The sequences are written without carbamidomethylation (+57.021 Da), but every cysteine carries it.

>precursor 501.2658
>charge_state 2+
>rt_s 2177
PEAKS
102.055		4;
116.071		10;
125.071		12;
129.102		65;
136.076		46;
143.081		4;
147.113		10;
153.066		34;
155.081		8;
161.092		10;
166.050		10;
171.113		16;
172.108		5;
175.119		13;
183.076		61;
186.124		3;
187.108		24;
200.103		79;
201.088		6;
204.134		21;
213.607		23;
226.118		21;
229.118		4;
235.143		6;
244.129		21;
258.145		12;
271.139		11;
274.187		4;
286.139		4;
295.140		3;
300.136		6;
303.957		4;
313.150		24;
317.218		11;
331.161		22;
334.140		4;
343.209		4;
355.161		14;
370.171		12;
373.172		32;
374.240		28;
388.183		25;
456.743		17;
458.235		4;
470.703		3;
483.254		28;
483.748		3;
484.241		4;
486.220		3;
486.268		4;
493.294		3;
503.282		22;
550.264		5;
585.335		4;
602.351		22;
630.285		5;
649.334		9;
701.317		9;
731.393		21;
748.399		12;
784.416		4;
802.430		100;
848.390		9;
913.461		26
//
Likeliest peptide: AQAEVEGLGK [confident, 99%]
Modified residues: none
Error: -1.9 ppm
Matched intensity: 53%
Cleavages seen: 8 of 9
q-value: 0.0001
Protein: Plectin (Plec, Q9QXS1)
Residues: 1174-1183
Taxon: Mus musculus
Observed mass: 1000.517 Da
Peak annotations: [(102.055, "imm(E)"), (129.102, "y1-18"), (147.113, "y1"), (171.113, "int GL"), (172.108, "a2"), (183.076, "b2-17"), (186.124, "y2-18"), (187.108, "y2-17"), (200.103, "b2"), (201.088, "int AE"), (204.134, "y2"), (229.118, "int EV"), (271.139, "b3"), (286.139, "int VEG"), (317.218, "y3"), (374.240, "y4"), (456.743, "y9-18^2+"), (503.282, "y5"), (602.351, "y6"), (731.393, "y7"), (784.416, "y8-18"), (802.430, "y8"), (913.461, "y9-17")]

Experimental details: Organism of origin: Mus musculus. The sample: strain: mHippoE-2; material: hippocampal cell line lysate; extract: RNA pulldown, streptavidin-agarose, biotin elution. Proteins were cut into peptides with trypsin. Instrument for these spectra: Q Exactive HF.